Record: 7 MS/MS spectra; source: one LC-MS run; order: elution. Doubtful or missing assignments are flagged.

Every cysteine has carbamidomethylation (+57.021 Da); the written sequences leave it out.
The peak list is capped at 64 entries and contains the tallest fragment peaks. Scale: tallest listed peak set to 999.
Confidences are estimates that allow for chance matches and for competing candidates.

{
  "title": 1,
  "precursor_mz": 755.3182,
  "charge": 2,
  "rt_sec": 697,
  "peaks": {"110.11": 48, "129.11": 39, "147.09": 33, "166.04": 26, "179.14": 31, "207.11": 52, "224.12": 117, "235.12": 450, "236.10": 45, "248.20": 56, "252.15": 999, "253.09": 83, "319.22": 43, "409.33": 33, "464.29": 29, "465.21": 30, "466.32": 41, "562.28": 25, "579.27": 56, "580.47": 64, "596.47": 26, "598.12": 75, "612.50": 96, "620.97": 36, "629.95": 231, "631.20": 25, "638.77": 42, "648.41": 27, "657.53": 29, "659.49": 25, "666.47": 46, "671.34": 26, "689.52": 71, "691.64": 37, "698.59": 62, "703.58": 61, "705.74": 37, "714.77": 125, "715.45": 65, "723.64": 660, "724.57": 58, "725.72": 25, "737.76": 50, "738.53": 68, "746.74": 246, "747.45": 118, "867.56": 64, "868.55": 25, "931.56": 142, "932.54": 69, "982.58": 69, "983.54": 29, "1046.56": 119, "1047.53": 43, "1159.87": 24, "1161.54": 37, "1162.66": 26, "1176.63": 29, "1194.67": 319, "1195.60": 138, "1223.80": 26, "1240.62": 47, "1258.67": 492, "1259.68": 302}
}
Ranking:
1. NHPDN(deam)GGSTYM(ox)ATK (prob. 99%)
Share of listed intensity explained: 58%; Bonds covered: 10 of 13; Species: Toxoplasma gondii; Neutral mass: 1508.622 Da
Fragment ions:
110.11: immonium H
129.11: y1-H2O
147.09: y1
224.12: a2
235.12: b2-NH3
248.20: y2
252.15: b2
319.22: y3
409.33: y7++
464.29: b4
466.32: y4
562.28: b5-NH3
579.27: b5
612.50: y5-NH3
629.95: y12++
698.59: y13++
746.74: prec-H2O++
931.56: y9
932.54: y9 isotope
1046.56: y10
1047.53: y10 isotope
1161.54: y11
1162.66: y11 isotope
1240.62: y12-H2O
1258.67: y12
1259.68: y12 isotope

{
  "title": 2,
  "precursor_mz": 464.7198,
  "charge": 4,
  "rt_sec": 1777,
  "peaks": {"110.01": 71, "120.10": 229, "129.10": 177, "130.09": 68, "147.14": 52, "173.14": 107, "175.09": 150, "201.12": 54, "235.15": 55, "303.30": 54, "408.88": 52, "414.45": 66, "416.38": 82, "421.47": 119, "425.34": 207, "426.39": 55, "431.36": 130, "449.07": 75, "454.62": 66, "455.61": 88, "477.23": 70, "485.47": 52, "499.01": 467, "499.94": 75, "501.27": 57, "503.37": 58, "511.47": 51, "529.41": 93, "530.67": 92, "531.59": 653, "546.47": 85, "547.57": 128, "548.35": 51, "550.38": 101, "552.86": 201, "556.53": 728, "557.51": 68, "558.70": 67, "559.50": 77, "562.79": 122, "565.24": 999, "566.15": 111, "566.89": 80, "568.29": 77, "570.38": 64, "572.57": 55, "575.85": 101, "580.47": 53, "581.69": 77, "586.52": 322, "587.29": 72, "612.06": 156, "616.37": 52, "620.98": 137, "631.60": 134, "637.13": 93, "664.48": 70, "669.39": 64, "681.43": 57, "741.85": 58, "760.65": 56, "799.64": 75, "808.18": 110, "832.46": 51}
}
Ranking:
1. IKN(deam)GDSEDFFRDQQR (prob. 99%)
Share of listed intensity explained: 33%; Bonds covered: 10 of 14; Species: Toxoplasma gondii; Neutral mass: 1854.850 Da
Fragment ions:
120.10: immonium F
175.09: y1
303.30: y2
425.34: y6++
431.36: y3
499.01: y7++
529.41: b5
546.47: y4
547.57: y8-H2O++
556.53: y8++
612.06: y9-H2O++
616.37: b6
620.98: y9++
664.48: y10++
808.18: y13++

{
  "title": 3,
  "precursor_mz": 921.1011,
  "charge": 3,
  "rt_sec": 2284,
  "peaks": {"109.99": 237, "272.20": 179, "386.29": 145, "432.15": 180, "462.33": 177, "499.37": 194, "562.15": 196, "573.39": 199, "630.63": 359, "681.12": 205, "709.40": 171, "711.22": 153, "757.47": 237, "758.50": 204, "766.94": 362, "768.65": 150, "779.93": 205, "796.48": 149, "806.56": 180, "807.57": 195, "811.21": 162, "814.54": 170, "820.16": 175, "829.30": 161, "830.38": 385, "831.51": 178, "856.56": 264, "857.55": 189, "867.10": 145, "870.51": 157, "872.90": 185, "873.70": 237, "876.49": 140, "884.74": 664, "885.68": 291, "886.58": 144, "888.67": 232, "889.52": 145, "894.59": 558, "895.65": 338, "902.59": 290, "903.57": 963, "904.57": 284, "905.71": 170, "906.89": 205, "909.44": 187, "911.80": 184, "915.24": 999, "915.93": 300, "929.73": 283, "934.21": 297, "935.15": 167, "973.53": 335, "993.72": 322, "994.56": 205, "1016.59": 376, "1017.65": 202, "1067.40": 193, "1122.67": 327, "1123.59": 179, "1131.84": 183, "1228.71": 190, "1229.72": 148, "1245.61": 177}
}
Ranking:
1. RSGSSPSEDLPDATTHEVHEEINPR picked at isotope +1 (prob. 99%)
Share of listed intensity explained: 55%; Bonds covered: 13 of 24; Species: Toxoplasma gondii; Neutral mass: 2760.281 Da (M+1 peak)
Fragment ions:
272.20: y2
386.29: y3
499.37: y4
630.63: y10++
681.12: y11++
757.47: y6
766.94: y13++
811.21: b16-H2O++
820.16: b16++
872.90: y15++
884.74: b17++
894.59: y7
895.65: y7 isotope
903.57: b9
904.57: b9 isotope
915.24: prec-H2O+++
929.73: y16++
934.21: b18++
993.72: y8
994.56: y8 isotope
1016.59: b10
1017.65: b10 isotope
1067.40: b20++
1122.67: y9
1123.59: y9 isotope
1131.84: b21++
1228.71: b12
1229.72: b12 isotope

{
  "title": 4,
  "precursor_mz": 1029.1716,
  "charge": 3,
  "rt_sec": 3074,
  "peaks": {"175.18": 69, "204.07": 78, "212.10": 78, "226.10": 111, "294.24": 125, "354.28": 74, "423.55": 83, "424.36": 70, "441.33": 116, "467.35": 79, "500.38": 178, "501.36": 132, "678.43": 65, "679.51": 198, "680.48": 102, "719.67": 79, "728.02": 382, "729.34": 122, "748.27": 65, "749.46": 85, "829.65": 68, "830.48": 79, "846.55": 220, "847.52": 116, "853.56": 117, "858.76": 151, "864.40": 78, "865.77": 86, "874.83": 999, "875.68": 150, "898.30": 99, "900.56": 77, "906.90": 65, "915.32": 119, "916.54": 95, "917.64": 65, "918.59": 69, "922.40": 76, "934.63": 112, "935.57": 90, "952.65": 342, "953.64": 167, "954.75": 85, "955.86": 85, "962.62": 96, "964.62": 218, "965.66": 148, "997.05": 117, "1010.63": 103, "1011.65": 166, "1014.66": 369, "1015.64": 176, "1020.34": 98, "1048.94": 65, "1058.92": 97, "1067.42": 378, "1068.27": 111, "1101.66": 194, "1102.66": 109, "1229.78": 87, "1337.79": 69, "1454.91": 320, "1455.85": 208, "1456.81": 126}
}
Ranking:
1. ETGVSPNPAVPNSSPPVPQQSPAPASNTSNR picked at isotope +1 (prob. 85%)
2. another sequence or form (prob. 15%)
Share of listed intensity explained: 52%; Bonds covered: 12 of 30; Species: Toxoplasma gondii; Neutral mass: 3084.493 Da (M+1 peak)
Fragment ions:
175.18: y1
678.43: y6
679.51: y13++
728.02: y14++
749.46: y7
829.65: y8-NH3
846.55: y8
847.52: y8 isotope
853.56: b9
865.77: y17-H2O++
874.83: y17++
900.56: y9-NH3
934.63: b10-H2O
952.65: b10
953.64: b10 isotope
1014.66: y10
1015.64: y10 isotope
1067.42: y21++
1101.66: y11
1102.66: y11 isotope
1229.78: y12
1337.79: b14
1454.91: y14

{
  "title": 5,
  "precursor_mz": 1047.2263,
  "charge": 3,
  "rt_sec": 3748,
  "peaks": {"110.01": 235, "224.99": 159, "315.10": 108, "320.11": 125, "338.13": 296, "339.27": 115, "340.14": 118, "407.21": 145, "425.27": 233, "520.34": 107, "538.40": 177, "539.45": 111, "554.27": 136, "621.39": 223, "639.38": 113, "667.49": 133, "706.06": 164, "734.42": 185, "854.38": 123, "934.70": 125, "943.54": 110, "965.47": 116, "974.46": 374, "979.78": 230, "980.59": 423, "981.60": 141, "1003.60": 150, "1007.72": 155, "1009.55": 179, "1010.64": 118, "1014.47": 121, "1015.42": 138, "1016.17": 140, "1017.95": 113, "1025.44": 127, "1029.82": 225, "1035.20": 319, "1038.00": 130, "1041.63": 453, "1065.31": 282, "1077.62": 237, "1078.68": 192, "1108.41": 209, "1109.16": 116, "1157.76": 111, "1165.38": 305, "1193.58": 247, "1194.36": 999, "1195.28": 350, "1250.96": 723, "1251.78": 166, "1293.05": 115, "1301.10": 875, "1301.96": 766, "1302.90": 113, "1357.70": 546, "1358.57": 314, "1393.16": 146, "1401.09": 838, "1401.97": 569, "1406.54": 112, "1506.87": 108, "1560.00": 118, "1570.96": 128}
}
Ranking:
1. LSHSLTIGNSPFRPAPVGTQPQNAIGPPQR picked at isotope +2 (prob. 40%)
2. LSHSLTIGNSPFRPAPVGTQPQN(deam)AIGPPQR picked at isotope +1 (prob. 25%)
3. LSHSLTIGNSPFRPAPVGTQ(deam)PQNAIGPPQR picked at isotope +1 (prob. 15%)
4. LSHSLTIGNSPFRPAPVGTQPQ(deam)NAIGPPQR picked at isotope +1 (prob. 15%)
Deamidation and a 13C precursor both add about 1 Da.
Species: Toxoplasma gondii; Neutral mass: 3138.657 Da (M+2 peak)
Fragment ions for the first candidate:
110.01: immonium H
320.11: b3-H2O or b6++
338.13: b3
407.21: b4-H2O
425.27: b4
520.34: b5-H2O
538.40: b5
554.27: y5
621.39: b6-H2O
639.38: b6
667.49: y6
706.06: b13++
734.42: b7-H2O
980.59: y9
981.60: y9 isotope
1016.17: y19++
1077.62: y10
1078.68: y10 isotope
1108.41: y21++
1165.38: y22++
1193.58: y23++
1293.05: b25++
1301.10: y25++
1357.70: y26++
1401.09: y27++
1560.00: y15

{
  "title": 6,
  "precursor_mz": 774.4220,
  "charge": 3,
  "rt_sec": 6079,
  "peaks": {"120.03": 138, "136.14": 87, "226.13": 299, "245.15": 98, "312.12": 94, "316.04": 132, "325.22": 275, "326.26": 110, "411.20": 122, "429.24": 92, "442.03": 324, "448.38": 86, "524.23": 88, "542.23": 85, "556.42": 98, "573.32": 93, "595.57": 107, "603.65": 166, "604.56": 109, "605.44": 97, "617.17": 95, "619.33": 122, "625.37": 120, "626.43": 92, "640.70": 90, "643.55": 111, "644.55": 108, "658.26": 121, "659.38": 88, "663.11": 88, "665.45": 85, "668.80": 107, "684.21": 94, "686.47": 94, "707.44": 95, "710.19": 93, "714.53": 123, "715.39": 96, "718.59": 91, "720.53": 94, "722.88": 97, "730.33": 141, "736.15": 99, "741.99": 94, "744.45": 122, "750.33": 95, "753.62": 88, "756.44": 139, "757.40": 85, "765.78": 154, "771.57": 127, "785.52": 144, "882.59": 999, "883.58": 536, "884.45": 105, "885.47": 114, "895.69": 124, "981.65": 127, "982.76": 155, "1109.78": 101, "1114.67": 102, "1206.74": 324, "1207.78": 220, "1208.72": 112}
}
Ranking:
1. EWLITGAPFVPQVPAASINGPR picked at isotope +1 (prob. 99%)
Share of listed intensity explained: 40%; Bonds covered: 9 of 21; Species: Toxoplasma gondii; Neutral mass: 2320.244 Da (M+1 peak)
Fragment ions:
120.03: immonium F
429.24: b3
442.03: y9++
556.42: y5
625.37: b5-H2O or y6-H2O
643.55: y6 or b5
714.53: y7
771.57: b7
785.52: y8
882.59: y9
883.58: y9 isotope
981.65: y10
1109.78: y11
1114.67: b10
1206.74: y12
1207.78: y12 isotope

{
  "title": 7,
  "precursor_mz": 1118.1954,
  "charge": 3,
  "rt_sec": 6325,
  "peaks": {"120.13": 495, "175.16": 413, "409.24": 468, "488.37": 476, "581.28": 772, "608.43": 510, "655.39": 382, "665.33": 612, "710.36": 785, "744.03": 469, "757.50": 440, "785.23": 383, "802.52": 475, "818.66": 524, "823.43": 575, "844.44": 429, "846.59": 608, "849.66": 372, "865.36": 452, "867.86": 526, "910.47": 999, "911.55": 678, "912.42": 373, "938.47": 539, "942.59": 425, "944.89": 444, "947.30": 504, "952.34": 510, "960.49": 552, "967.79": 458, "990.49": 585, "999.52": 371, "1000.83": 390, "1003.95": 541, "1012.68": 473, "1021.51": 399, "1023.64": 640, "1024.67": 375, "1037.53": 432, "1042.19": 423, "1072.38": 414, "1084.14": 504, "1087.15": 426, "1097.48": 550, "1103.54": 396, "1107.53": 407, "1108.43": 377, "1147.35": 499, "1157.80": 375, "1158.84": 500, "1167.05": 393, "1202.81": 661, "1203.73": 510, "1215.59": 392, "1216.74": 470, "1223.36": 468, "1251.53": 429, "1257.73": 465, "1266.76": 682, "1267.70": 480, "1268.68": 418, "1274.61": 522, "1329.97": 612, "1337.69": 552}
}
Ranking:
1. LAANEEETENNLLSSVATQAGWLSLEGDSM(ox)R picked at isotope +1 (prob. 90%)
Share of listed intensity explained: 29%; Bonds covered: 13 of 30; Species: Toxoplasma gondii; Neutral mass: 3351.564 Da (M+1 peak)
Fragment ions:
175.16: y1
409.24: y3
581.28: y5
710.36: y6
757.50: b7
823.43: y7
910.47: y8
911.55: y8 isotope
1012.68: y19++
1023.64: y9
1024.67: y9 isotope
1072.38: b21++
1215.59: b11
1266.76: y11
1267.70: y11 isotope
1337.69: y12

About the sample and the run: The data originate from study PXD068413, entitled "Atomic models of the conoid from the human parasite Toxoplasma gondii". The sample was obtained from Toxoplasma gondii. Isolated conoid preparation run on 12% Bis-Tris SDS-PAGE, lanes cut into three sections and pooled, in-gel trypsin digestion; 2 h gradient on C18 CSH nanocolumn, Orbitrap Eclipse OT-IT-HCD. Proteolysis: trypsin. Instrument used: Orbitrap Eclipse. Fragments were measured at unit resolution, so match them within 0.5 m/z.